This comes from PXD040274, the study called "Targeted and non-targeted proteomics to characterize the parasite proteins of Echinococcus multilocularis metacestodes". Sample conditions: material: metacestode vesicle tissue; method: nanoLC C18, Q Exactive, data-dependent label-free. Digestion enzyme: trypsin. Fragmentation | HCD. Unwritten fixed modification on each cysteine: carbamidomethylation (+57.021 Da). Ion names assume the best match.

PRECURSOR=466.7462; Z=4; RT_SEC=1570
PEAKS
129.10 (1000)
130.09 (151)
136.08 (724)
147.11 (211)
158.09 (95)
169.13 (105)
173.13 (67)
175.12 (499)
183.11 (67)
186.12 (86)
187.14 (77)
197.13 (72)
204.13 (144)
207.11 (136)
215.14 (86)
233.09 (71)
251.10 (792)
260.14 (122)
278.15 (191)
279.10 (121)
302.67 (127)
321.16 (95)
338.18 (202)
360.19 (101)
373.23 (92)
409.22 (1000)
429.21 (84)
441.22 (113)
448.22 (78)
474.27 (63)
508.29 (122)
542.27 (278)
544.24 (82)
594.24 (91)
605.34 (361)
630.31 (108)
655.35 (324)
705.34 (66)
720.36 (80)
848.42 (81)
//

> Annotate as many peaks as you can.
| m/z | ion |
|---|---|
| 175.12 | y1 +R |
| 338.18 | y2 +Y |
| 409.22 | y3 +A |
| 508.29 | y4 +V |
| 605.34 | y5 +P |
| 720.36 | y6 +D |
| 848.42 | y7 +Q |
| 260.14 | b2 +MK |
| 373.23 | b3 +L |
| 474.27 | b4 +T |
| 630.31 | b11++ |
| 158.09 | y1-NH3 |
| 321.16 | y2-NH3 |
| 169.13 | int. PV-CO |
| 186.12 | int. GK |
| 187.14 | int. LT-CO |
| 197.13 | int. PV |
| 215.14 | int. LT |
| 429.21 | int. DGKQ |
| 136.08 | immonium Y |

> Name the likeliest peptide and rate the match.
* MKLTLEDGKQDPVAYR, very high

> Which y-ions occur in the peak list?
y1, y2, y3, y4, y5, y6 and y7.

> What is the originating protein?
glutamine--tRNA ligase (EmuJ_000248300, A0A087W1R7), residues 188 to 203.